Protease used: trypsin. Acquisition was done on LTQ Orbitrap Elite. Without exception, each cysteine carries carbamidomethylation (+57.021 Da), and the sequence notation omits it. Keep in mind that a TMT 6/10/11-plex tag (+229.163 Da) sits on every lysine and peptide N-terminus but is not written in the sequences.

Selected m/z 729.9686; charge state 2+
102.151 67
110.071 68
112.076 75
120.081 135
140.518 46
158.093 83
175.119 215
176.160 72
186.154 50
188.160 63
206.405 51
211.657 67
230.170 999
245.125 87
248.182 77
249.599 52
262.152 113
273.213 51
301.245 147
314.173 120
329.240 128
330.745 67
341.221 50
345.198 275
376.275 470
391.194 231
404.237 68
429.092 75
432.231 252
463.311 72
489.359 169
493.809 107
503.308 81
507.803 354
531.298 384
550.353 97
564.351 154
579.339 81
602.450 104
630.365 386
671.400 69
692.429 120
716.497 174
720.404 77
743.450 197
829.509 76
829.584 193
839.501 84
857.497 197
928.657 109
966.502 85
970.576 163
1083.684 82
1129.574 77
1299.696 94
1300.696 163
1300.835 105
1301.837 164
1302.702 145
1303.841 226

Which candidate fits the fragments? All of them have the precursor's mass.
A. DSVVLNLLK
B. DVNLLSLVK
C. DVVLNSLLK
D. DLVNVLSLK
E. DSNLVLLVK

Select A (DSVVLNLLK).

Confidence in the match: 0.99
Interpreted peaks: 230.170 (intact tag); 341.221 (internal-LNL); 345.198 (b1); 376.275 (y1); 404.237 (a2); 432.231 (b2); 489.359 (y2); 503.308 (a3); 531.298 (b3); 602.450 (y3); 630.365 (b4); 716.497 (y4); 743.450 (b5); 829.584 (y5); 857.497 (b6); 970.576 (b7)